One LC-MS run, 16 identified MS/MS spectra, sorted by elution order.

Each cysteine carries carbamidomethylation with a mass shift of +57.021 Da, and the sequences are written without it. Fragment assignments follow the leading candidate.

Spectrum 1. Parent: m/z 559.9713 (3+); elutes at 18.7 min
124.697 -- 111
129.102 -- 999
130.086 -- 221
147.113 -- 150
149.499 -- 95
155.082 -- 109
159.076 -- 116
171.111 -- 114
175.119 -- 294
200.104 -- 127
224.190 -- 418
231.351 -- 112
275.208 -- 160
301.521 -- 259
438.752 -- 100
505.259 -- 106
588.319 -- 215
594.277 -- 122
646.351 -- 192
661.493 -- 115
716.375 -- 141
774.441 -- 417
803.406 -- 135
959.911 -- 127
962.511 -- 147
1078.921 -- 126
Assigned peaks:
147.113	y1 +K
275.208	y2 +K
774.441	y7
962.511	y9 +ST
588.319	b5
716.375	b7 +AG
803.406	b8 +S
129.102	y1-H2O
130.086	y1-NH3
Top hit: KLCSVAGSTSAQNVKK - 0.90
Monoisotopic mass: 1676.8880 Da; Backbone bonds with an ion: 6 of 15; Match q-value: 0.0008; Neutral mass: 1676.892 Da; Stretches of unproven order: K1-V5, A6-G7, S10-V14

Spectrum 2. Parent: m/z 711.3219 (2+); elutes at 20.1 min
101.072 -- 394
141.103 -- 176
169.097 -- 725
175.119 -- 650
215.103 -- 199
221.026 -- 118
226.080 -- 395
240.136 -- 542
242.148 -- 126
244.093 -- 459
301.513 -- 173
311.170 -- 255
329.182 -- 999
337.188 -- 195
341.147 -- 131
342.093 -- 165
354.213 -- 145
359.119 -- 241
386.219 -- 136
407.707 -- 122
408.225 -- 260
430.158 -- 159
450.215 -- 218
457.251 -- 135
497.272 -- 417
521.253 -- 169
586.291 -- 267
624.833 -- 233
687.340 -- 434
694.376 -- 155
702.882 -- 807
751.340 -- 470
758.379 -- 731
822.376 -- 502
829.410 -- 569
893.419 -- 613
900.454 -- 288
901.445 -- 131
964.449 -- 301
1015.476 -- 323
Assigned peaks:
175.119	y1 +R
450.215	y4 +AGM[Oxidation]
521.253	y5 +A
751.340	y7 +TE
822.376	y8 +A
893.419	y9 +A
964.449	y10 +A
215.103	b2 +VD
457.251	y5-CH4SO
687.340	y7-CH4SO
758.379	y8-CH4SO
900.454	y10-CH4SO
1015.476	y11-CH4SO
359.119	int(DQD)
430.158	int(DQDA)
101.072	immonium Q
Top hit: VDQDAAATEAAGM[Oxidation]R - 0.99
Monoisotopic mass: 1420.6253 Da; Backbone bonds with an ion: 8 of 13; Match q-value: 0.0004; Neutral mass: 1420.629 Da; Stretches of unproven order: V1-D2, Q3-D4, T8-E9, A11-M13

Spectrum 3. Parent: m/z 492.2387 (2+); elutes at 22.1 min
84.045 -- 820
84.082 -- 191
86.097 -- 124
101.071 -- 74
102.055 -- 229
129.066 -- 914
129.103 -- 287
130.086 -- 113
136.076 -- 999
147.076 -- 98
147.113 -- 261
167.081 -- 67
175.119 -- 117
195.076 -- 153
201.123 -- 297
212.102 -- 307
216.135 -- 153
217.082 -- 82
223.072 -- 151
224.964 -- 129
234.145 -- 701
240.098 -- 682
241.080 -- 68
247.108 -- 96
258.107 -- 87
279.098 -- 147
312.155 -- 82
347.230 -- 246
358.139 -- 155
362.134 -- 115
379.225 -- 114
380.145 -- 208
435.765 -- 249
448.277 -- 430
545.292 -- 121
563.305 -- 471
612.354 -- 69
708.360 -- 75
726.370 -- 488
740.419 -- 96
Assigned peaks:
147.113	y1 +K
234.145	y2 +S
347.230	y3 +L
448.277	y4 +T
563.305	y5 +D
726.370	y6 +Y
258.107	b2 +EQ
129.103	y1-H2O
130.086	y1-NH3
216.135	y2-H2O
545.292	y5-H2O
708.360	y6-H2O
240.098	b2-H2O
241.080	b2-NH3
102.055	a1
201.123	int(LS)
217.082	int(DT)
279.098	int(YD)
362.134	int(YDT-H2O)
380.145	int(YDT)
84.045	immonium E-H2O
84.082	immonium K-NH3
86.097	immonium L/I
101.071	immonium Q
136.076	immonium Y
Top hit: EQYDTLSK - 0.99
Monoisotopic mass: 982.4607 Da; Backbone bonds with an ion: 6 of 7; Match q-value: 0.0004; Neutral mass: 982.463 Da; Stretches of unproven order: E1-Q2

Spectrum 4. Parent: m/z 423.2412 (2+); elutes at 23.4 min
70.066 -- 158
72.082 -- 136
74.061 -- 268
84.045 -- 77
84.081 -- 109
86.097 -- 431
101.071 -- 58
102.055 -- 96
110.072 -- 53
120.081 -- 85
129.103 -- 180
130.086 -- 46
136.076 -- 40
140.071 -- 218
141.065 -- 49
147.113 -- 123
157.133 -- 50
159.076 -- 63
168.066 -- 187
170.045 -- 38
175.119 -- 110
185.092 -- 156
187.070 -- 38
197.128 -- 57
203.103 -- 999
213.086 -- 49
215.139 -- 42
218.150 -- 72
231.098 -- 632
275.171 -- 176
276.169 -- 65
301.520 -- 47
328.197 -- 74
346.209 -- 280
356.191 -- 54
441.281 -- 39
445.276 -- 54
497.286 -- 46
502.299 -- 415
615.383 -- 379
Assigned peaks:
147.113	y1 +K
218.150	y2 +A
275.171	y3 +G
346.209	y4 +A
445.276	y5 +V
502.299	y6 +G
615.383	y7 +L
231.098	b2 +TE
129.103	y1-H2O
130.086	y1-NH3
328.197	y4-H2O
213.086	b2-H2O
74.061	a1
203.103	a2
72.082	immonium V
84.045	immonium E-H2O
84.081	immonium K-NH3
86.097	immonium L/I
102.055	immonium E
Top hit: TELGVAGAK - 0.99
Monoisotopic mass: 844.4654 Da; Backbone bonds with an ion: 7 of 8; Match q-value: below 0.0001; Neutral mass: 844.468 Da; Stretches of unproven order: T1-E2

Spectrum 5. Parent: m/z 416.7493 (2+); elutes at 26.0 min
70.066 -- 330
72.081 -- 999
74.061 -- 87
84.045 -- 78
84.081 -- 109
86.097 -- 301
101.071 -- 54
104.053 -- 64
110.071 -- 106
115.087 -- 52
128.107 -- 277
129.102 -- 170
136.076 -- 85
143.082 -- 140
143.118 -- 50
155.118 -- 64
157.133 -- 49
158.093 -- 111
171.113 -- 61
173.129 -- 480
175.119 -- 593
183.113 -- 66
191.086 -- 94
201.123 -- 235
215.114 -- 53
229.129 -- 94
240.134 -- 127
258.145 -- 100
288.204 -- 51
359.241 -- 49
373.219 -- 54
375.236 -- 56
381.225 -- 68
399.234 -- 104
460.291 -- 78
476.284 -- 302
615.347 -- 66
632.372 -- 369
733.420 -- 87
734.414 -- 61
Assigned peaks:
175.119	y1 +R
375.236	y3 +LS
476.284	y4 +T
632.372	y6 +GV
733.420	y7 +T
201.123	b2 +VT
258.145	b3 +G
158.093	y1-NH3
615.347	y6-NH3
183.113	b2-H2O
240.134	b3-H2O
173.129	a2
72.081	immonium V
74.061	immonium T
86.097	immonium L/I
Top hit: VTGVTLSR - 0.99
Monoisotopic mass: 831.4814 Da; Backbone bonds with an ion: 6 of 7; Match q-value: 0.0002; Neutral mass: 831.484 Da; Stretches of unproven order: L6-S7

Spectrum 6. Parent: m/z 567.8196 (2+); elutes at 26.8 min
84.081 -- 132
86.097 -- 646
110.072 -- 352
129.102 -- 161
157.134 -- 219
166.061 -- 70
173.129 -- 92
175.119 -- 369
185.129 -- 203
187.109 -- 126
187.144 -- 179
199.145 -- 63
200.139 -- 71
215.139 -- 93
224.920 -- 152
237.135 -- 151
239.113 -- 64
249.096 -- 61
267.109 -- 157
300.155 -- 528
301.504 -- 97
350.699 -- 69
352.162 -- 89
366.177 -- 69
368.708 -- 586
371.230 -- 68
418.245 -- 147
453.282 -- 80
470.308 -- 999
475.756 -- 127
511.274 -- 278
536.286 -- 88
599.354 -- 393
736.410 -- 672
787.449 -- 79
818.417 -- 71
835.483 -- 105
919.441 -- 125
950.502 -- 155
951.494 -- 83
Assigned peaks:
175.119	y1 +R
470.308	y4 +PVV
599.354	y5 +E
736.410	y6 +H
368.708	y6++
835.483	y7 +V
418.245	y7++
950.502	y8 +D
475.756	y8++
511.274	y9++ +A
185.129	b2 +IA
300.155	b3 +D
536.286	b5 +VH
453.282	y4-NH3
157.134	a2
199.145	int(VV)
237.135	int(VH)
239.113	int(HE-CO)
249.096	int(HE-H2O)
267.109	int(HE)
352.162	int(DVH)
366.177	int(VHE)
86.097	immonium L/I
110.072	immonium H
Top hit: IADVHEPVVR - 0.99
Monoisotopic mass: 1133.6193 Da; Backbone bonds with an ion: 7 of 9; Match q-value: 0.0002; Neutral mass: 1133.625 Da; Stretches of unproven order: P7-V9

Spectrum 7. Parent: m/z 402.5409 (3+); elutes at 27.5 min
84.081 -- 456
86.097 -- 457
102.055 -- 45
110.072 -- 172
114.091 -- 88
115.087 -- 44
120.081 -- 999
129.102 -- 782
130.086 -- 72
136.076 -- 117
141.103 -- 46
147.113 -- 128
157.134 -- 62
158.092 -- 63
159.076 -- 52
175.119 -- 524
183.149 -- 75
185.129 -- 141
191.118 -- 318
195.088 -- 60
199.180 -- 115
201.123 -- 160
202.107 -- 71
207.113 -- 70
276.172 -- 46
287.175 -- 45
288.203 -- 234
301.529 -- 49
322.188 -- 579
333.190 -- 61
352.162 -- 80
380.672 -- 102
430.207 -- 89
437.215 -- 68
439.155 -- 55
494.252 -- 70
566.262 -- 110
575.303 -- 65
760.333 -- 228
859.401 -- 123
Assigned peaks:
175.119	y1 +R
322.188	y2 +F
437.215	y3 +D
566.262	y4 +E
352.162	y5++ +H
760.333	y6 +G
380.672	y6++
859.401	y7 +V
430.207	y7++
494.252	y8++ +K
158.092	y1-NH3
191.118	a2
195.088	int(GH)
276.172	int(FK)
439.155	int(GHED)
84.081	immonium K-NH3
102.055	immonium E
110.072	immonium H
120.081	immonium F
Top hit: AFKVGHEDFR - 0.99
Monoisotopic mass: 1204.5989 Da; Backbone bonds with an ion: 8 of 9; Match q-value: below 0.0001; Neutral mass: 1204.601 Da; Stretches of unproven order: A1-F2

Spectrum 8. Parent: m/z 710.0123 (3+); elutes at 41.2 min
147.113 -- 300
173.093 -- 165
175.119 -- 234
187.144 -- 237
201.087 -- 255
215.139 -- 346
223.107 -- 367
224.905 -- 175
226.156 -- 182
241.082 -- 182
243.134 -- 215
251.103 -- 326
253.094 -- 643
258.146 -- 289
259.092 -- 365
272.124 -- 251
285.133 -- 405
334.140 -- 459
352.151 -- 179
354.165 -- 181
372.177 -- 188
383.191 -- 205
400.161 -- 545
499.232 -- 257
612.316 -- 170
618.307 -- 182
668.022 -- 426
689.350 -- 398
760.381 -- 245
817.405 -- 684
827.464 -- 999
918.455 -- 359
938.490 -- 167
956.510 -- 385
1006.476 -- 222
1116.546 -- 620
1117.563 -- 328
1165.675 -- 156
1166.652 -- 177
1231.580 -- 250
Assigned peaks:
147.113	y1 +K
618.307	y5
689.350	y6 +A
817.405	y8 +GA
918.455	y9 +T
1116.546	y11 +PT
1231.580	y12 +D
272.124	b3 +AAE
760.381	b7
258.146	y2-H2O
372.177	y7-NH3++
400.161	int(FHD)
499.232	int(VFHD)
Top hit: AAEELVFHDPTTGAANDIEK - 0.90
Monoisotopic mass: 2127.0120 Da; Backbone bonds with an ion: 9 of 19; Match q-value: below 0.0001; Neutral mass: 2127.015 Da; Stretches of unproven order: A1-E3, E4-F7, P10-T11, G13-A14, N16-E19

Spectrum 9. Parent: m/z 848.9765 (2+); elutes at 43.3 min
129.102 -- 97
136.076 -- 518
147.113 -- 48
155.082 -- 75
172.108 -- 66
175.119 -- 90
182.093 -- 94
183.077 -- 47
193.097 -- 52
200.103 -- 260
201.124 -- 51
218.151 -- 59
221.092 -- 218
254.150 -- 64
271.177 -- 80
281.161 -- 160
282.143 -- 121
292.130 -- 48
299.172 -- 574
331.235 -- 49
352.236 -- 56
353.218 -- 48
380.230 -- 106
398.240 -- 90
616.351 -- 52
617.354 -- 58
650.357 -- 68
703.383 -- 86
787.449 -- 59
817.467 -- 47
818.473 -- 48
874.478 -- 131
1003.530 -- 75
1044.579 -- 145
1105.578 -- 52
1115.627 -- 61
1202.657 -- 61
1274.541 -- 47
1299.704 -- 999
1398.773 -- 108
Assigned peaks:
175.119	y1 +R
787.449	y8
874.478	y9 +S
1044.579	y11 +GL
1115.627	y12 +A
1202.657	y13 +S
1299.704	y14 +P
650.357	y14++
1398.773	y15 +V
200.103	b2 +QA
299.172	b3 +V
398.240	b4 +V
182.093	b2-H2O
183.077	b2-NH3
281.161	b3-H2O
282.143	b3-NH3
380.230	b4-H2O
172.108	a2
271.177	a3
201.124	int(LS)
Top hit: QAVVPSAGLSGTAAQLAR - 0.99
Monoisotopic mass: 1695.9268 Da; Backbone bonds with an ion: 9 of 17; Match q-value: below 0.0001; Neutral mass: 1695.938 Da; Stretches of unproven order: Q1-A2, G8-L9, G11-A17

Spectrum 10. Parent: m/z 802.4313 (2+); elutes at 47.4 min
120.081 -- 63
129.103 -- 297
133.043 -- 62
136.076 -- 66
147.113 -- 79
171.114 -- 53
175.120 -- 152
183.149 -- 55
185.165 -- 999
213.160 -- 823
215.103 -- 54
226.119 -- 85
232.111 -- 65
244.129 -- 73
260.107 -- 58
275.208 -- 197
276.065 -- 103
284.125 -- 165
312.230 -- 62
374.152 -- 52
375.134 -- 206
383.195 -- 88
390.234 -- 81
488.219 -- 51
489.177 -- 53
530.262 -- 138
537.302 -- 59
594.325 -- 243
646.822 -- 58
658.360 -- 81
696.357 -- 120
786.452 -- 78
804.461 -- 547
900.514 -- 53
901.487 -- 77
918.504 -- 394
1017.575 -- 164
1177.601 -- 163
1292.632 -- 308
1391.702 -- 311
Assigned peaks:
147.113	y1 +K
275.208	y2 +K
390.234	y3 +D
537.302	y4 +F
594.325	y5 +G
804.461	y7 +PL
918.504	y8 +N
1017.575	y9 +V
1177.601	y10 +C
1292.632	y11 +D
646.822	y11++
1391.702	y12 +V
696.357	y12++
213.160	b2 +LV
312.230	b3 +V
129.103	y1-H2O
786.452	y7-H2O
901.487	y8-NH3
185.165	a2
171.114	int(LG)
215.103	int(VD)
232.111	int(CV-CO)
244.129	int(DK)
260.107	int(CV)
276.065	int(DC)
374.152	int(CVN)
375.134	int(VDC)
489.177	int(DCVN)
530.262	int(PLGFD)
658.360	int(PLGFDK)
120.081	immonium F
133.043	immonium C(cam)
Top hit: LVVDCVNPLGFDKK - 0.99
Monoisotopic mass: 1602.8440 Da; Backbone bonds with an ion: 11 of 13; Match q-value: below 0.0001; Neutral mass: 1602.848 Da; Stretches of unproven order: L1-V2, P8-L9

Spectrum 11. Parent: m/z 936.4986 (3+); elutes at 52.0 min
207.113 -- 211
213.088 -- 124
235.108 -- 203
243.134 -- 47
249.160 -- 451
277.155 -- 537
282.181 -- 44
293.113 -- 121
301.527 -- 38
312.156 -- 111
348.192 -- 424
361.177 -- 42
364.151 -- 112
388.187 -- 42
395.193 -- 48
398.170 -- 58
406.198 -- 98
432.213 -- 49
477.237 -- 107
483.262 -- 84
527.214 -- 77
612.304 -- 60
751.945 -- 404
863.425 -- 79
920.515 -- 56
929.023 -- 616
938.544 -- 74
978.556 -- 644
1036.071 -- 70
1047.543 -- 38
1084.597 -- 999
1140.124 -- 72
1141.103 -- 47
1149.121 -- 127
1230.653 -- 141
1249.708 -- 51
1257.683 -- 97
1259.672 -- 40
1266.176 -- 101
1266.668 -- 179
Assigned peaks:
938.544	y10
751.945	y15++
929.023	y19++
978.556	y20++ +V
1036.071	y21++ +D
1084.597	y22++ +P
1149.121	y23++ +E
1230.653	y24++ +Y
1266.176	y25++ +A
277.155	b2 +LY
348.192	b3 +A
249.160	a2
207.113	int(YA-CO)
213.088	int(PD)
235.108	int(YA)
293.113	int(YE)
312.156	int(PDV)
364.151	int(AYE)
398.170	int(YAY)
527.214	int(YAYE)
1266.668	y25++ iso1
Top hit: LYAYEPDVPGAEPRPLTPVSPVGGGLR - 0.90
Monoisotopic mass: 2806.4654 Da; Backbone bonds with an ion: 9 of 26; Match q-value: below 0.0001; Neutral mass: 2806.474 Da; Stretches of unproven order: L1-Y2, P9-E12, P13-T17, P18-R27

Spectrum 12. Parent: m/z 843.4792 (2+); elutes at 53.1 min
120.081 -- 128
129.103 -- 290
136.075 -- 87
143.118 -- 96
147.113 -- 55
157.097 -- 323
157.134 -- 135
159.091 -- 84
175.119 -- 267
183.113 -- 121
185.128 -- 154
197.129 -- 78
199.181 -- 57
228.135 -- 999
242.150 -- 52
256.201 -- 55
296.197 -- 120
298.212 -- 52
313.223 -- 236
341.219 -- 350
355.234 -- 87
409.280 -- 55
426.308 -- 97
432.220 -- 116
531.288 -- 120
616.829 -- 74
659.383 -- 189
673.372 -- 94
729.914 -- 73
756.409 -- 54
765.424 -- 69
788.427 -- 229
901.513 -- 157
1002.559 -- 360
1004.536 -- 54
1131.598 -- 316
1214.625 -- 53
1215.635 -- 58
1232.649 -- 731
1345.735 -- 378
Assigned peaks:
175.119	y1 +R
432.220	y3 +QE
531.288	y4 +V
659.383	y5 +K
788.427	y6 +E
901.513	y7 +I
1002.559	y8 +T
1131.598	y9 +E
1232.649	y10 +T
616.829	y10++
1345.735	y11 +L
673.372	y11++
729.914	y12++ +L
765.424	y13++ +A
157.097	b2 +GV
228.135	b3 +A
341.219	b4 +L
129.103	a2
313.223	a4
157.134	int(AL-CO)
185.128	int(AL)
298.212	int(ALL)
Top hit: GVALLTETIEKVQER - 0.99
Monoisotopic mass: 1684.9359 Da; Backbone bonds with an ion: 12 of 14; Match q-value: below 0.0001; Neutral mass: 1684.944 Da; Stretches of unproven order: G1-V2, Q13-E14

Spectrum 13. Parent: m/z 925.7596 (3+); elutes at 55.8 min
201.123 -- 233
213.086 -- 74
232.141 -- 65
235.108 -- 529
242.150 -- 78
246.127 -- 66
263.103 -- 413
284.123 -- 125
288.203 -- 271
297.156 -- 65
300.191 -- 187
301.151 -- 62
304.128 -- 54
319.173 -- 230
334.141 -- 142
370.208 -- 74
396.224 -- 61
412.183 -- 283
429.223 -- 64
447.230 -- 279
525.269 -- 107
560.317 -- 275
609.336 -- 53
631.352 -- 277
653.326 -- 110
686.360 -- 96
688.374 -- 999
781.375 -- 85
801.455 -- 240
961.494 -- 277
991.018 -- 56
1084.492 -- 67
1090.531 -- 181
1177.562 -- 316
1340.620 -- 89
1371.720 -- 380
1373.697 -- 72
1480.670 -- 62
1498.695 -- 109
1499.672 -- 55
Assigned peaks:
232.141	y2 +GR
319.173	y3 +S
447.230	y4 +Q
560.317	y5 +L
631.352	y6 +A
688.374	y7 +G
801.455	y8 +L
961.494	y9 +C
1090.531	y10 +E
1177.562	y11 +S
1340.620	y12 +Y
1498.695	y14 +GT
263.103	b2 +DF
334.141	b3 +A
429.223	y4-H2O
1480.670	y14-H2O
235.108	a2
213.086	int(PD)
242.150	int(QL)
284.123	int(APD)
370.208	int(QLQ)
412.183	int(PDAQ)
525.269	int(PDAQL)
653.326	int(PDAQLQ)
Top hit: DFAPDAQLQQYGTYSECLGALQSGR - 0.99
Monoisotopic mass: 2774.2606 Da; Backbone bonds with an ion: 14 of 24; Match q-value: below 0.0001; Neutral mass: 2774.257 Da; Stretches of unproven order: D1-F2, P4-Y11, G12-T13, G24-R25

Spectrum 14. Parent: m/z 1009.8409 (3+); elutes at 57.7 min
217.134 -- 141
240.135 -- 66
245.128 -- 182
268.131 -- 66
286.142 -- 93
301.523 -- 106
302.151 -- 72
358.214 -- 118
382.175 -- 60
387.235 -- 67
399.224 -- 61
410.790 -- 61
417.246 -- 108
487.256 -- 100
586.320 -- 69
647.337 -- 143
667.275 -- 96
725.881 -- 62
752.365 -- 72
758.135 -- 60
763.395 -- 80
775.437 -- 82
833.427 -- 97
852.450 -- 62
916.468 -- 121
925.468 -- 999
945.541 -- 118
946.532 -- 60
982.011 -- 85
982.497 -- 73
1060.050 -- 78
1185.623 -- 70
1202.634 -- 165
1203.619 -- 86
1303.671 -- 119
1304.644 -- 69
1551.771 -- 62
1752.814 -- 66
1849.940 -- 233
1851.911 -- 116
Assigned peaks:
417.246	y4
647.337	y6 +TE
775.437	y7 +K
945.541	y9 +GI
1202.634	y12 +GAE
1303.671	y13 +T
725.881	y14++ +F
833.427	y17++ +GGT
1849.940	y19 +PS
925.468	y19++
982.011	y20++ +I
1060.050	y22++ +VG
667.275	b6
1185.623	y12-NH3
916.468	y19-H2O++
217.134	int(PF-CO)
245.128	int(PF)
268.131	int(EVG-H2O)
286.142	int(EVG)
302.151	int(GPF)
358.214	int(PFI)
399.224	int(IEVG)
487.256	int(PFIE)
586.320	int(PFIEV)
Top hit: SDYGPFIEVGIPSGGTFTGAEGIKTEAQAK - 0.90
Monoisotopic mass: 3026.4873 Da; Backbone bonds with an ion: 12 of 29; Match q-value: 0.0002; Neutral mass: 3026.501 Da; Stretches of unproven order: S1-F6, I7-E8, V9-G10, P12-S13, G14-T16, G19-E21, G22-I23, T25-E26, A27-K30

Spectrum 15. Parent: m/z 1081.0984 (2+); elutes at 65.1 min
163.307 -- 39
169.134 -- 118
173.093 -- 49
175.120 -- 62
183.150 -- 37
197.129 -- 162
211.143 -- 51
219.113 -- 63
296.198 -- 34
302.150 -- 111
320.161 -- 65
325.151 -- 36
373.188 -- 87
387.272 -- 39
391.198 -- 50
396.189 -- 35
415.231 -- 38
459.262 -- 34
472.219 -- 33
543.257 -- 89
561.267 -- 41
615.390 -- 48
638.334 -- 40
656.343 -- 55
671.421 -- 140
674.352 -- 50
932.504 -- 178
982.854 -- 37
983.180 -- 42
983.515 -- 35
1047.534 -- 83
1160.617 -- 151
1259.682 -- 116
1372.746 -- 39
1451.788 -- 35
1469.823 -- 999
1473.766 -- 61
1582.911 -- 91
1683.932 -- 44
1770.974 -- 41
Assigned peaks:
175.120	y1 +R
387.272	y3 +VI
615.390	y5 +VE
932.504	y8 +STE
1047.534	y9 +D
1160.617	y10 +L
1259.682	y11 +V
1469.823	y13 +PI
1582.911	y14 +L
1770.974	y16 +ST
219.113	b2 +FA
320.161	b3 +T
391.198	b4 +A
302.150	b3-H2O
373.188	b4-H2O
561.267	b6-H2O
674.352	b7-H2O
173.093	int(AT)
183.150	int(LP-CO)
211.143	int(LP)
Top hit: FATASTLPIVLDSTEVEVIR - 0.99
Monoisotopic mass: 2160.1678 Da; Backbone bonds with an ion: 12 of 19; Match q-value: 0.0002; Neutral mass: 2160.182 Da; Stretches of unproven order: F1-A2, S5-T6, P8-I9, S13-E15, V16-E17, V18-I19

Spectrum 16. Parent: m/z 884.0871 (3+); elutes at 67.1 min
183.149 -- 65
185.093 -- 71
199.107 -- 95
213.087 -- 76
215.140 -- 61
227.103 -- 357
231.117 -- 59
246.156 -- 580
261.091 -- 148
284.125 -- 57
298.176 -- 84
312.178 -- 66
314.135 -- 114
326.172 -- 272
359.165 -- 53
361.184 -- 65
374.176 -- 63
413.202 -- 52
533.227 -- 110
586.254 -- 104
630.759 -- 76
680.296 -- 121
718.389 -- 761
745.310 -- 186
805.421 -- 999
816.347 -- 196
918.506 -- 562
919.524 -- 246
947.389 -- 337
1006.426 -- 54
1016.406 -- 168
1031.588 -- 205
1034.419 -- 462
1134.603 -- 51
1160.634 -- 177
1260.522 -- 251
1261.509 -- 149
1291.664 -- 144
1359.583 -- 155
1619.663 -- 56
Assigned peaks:
246.156	y2 +AR
361.184	y3 +D
718.389	y6 +PLF
805.421	y7 +S
918.506	y8 +L
1031.588	y9 +L
1160.634	y10 +E
1291.664	y11 +M
359.165	b3 +RSD
533.227	b5 +SS
745.310	b7 +PD
816.347	b8 +A
947.389	b9 +M
1034.419	b10 +S
1260.522	b12 +PE
630.759	b12++
1359.583	b13 +V
680.296	b13++
1619.663	b15 +ME
1016.406	b10-H2O
1006.426	a10
185.093	int(SP)
199.107	int(PE-CO)
213.087	int(PD)
227.103	int(PE)
231.117	int(VM)
261.091	int(ME)
284.125	int(PDA)
298.176	int(LSP)
314.135	int(SPE)
326.172	int(PEV)
374.176	int(MEL)
413.202	int(SPEV)
586.254	int(PEVME)
Top hit: RSDSSPDAMSPEVMELLSPLFDAR - 0.99
Monoisotopic mass: 2649.2415 Da; Backbone bonds with an ion: 15 of 23; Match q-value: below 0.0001; Neutral mass: 2649.239 Da; Stretches of unproven order: R1-D3, P6-D7, P11-E12, P19-F21, A23-R24

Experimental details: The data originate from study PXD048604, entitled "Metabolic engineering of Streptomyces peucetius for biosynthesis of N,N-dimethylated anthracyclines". In terms of species, the sample is from Streptomyces peucetius subsp. caesius. Protease for the digest: trypsin. Acquisition details: instrument Q Exactive HF, fragmentation HCD.